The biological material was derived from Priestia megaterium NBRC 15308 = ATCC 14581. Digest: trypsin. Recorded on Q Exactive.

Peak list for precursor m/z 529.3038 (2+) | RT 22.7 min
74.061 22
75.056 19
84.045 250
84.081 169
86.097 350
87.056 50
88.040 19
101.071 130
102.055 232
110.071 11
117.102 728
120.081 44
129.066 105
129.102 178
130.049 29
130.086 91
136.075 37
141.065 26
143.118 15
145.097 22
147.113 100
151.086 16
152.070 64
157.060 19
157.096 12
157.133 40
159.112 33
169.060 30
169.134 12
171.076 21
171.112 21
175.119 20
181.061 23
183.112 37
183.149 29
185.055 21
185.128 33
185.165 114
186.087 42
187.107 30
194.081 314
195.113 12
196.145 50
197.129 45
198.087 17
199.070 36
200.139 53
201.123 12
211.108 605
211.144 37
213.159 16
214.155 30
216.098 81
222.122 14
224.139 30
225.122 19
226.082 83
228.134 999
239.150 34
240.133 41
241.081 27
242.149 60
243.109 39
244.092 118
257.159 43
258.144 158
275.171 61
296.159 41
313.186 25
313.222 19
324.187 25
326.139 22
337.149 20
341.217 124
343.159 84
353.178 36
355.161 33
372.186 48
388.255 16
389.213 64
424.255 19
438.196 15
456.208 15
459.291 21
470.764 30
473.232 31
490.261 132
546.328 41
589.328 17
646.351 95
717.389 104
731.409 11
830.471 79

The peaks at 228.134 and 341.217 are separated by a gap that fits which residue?
Observed difference: 113.083. Matching residue: leucine or isoleucine (L/I). Residue mass: 113.084.

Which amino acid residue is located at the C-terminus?
Lysine (K).

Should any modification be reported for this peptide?
Modifications to report: none.

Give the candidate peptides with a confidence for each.
VQLAGVTNQK
Confidence: 99%

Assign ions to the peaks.
147.113: y1; 275.171: y2; 389.213: y3; 490.261: y4; 589.328: y5; 646.351: y6; 717.389: y7; 830.471: y8; 228.134: b2; 341.217: b3; 129.102: y1-18; 130.086: y1-17; 257.159: y2-18; 258.144: y2-17; 372.186: y3-17; 473.232: y4-17; 470.764: y9-18^2+; 211.108: b2-17; 324.187: b3-17; 200.139: a2; 313.222: a3; 129.066: int. AG; 157.096: int. GV; 157.133: int. LA-28; 183.112: int. VT-18; 185.128: int. LA; 198.087: int. TN-18; 201.123: int. VT; 214.155: int. QL-28; 216.098: int. TN; 242.149: int. QL; 243.109: int. NQ; 313.186: int. QLA; 74.061: imm T; 84.045: imm Q-17; 84.081: imm K-17; 86.097: imm L/I; 87.056: imm N; 101.071: imm Q
Another precursor seems to contribute: NEVANEEAGQSALQK [z=3] - 244.092: b2; 343.159: b3; 388.255: y3; 459.291: y4; 731.409: y7